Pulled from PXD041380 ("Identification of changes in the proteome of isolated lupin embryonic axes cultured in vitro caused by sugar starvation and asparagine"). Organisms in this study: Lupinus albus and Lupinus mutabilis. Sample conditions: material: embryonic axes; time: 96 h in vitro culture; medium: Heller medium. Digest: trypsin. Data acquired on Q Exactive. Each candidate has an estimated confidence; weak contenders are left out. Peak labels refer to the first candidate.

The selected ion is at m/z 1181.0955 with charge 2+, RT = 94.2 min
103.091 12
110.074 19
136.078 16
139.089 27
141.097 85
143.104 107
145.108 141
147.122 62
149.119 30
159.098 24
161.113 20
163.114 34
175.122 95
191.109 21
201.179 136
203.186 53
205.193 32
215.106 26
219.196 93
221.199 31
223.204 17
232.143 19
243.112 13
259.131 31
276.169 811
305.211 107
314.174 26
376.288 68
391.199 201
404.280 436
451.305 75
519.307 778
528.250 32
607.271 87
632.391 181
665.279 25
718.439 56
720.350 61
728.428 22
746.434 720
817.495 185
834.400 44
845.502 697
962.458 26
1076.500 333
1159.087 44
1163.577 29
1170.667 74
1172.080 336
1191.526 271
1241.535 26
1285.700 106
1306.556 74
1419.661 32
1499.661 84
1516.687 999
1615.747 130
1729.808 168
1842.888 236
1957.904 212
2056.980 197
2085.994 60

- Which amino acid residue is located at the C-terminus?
  Residue: arginine (R).

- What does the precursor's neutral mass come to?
  In daltons, 2360.176, from (m/z − 1.00728) × 2.

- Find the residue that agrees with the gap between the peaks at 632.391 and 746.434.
  The difference is 114.043, which corresponds to asparagine (N), residue mass 114.043.

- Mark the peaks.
  175.122 [y1]; 276.169 [y2]; 391.199 [y3]; 607.271 [y5]; 720.350 [y6]; 834.400 [y7]; 962.458 [y8]; 1076.500 [y9]; 1191.526 [y10]; 1306.556 [y11]; 1419.661 [y12]; 1516.687 [y13]; 1615.747 [y14]; 1729.808 [y15]; 1842.888 [y16]; 1957.904 [y17]; 404.280 [b1]; 519.307 [b2]; 632.391 [b3]; 746.434 [b4]; 845.502 [b5]; 1170.667 [b8]; 1285.700 [b9]; 2085.994 [b16]; 1499.661 [y13-NH3]; 728.428 [b4-H2O]; 376.288 [a1]; 718.439 [a4]; 1172.080 [p-H2O++]; 305.211 [whole tag]

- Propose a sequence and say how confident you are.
  1. [+304.2054]-VDLNVPLDDNQNITDDTR, probability 0.99

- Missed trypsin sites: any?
  None present.

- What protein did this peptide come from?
  Phosphoglycerate kinase (Lalb_Chr01g0015501, A0A6A5PL07, Lupinus albus), residues 24 to 41 (shared; other genes: 1).

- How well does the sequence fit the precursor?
  Theory gives m/z 1181.0954; the error is then +0.1 ppm.